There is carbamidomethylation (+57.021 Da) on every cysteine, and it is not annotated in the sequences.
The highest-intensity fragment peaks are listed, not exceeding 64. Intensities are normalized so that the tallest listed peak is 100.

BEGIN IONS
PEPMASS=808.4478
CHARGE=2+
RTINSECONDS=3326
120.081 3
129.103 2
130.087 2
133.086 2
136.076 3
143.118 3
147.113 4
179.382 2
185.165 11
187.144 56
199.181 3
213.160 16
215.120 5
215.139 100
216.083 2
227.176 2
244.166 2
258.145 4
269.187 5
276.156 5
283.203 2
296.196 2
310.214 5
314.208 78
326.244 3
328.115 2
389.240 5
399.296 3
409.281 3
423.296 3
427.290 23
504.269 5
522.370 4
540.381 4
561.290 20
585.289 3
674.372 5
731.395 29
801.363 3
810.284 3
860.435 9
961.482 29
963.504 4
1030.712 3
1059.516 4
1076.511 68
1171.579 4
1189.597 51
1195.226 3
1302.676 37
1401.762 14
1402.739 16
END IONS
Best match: TLVLLDTEGLGDIEK - 99%
Modified residues: none | Elemental formula: C71H122N16O26 | Monoisotopic mass: 1614.8716 Da | Precursor error: +5.8 ppm | Protein: Guanylate-binding protein 2 (GBP2, P32456) | Protein's organism: Homo sapiens | Observed mass: 1614.881 Da | Residues whose order the peaks leave open: T1-L2
Identified fragments: b2 at 215.139, b3 at 314.208, y10 at 1076.511, a2 at 187.144, y11 at 1189.597, y12 at 1302.676, y9 at 961.482, y7 at 731.395, b4 at 427.290, y5 at 561.290, LV internal at 213.160, y13 at 1401.762, LV-CO internal at 185.165, y8 at 860.435, y4 at 504.269, y6 at 674.372, y3 at 389.240, y2 at 276.156, b5 at 540.381, y2-H2O at 258.145, y11-H2O at 1171.579, b5-H2O at 522.370, y1 at 147.113, LVL internal at 326.244, LL-CO internal at 199.181, b4-H2O at 409.281, a4 at 399.296, b3-H2O at 296.196, y1-H2O at 129.103, y1-NH3 at 130.087, LL internal at 227.176

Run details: In terms of species, the sample is from Homo sapiens. Precursor fragmentation: HCD.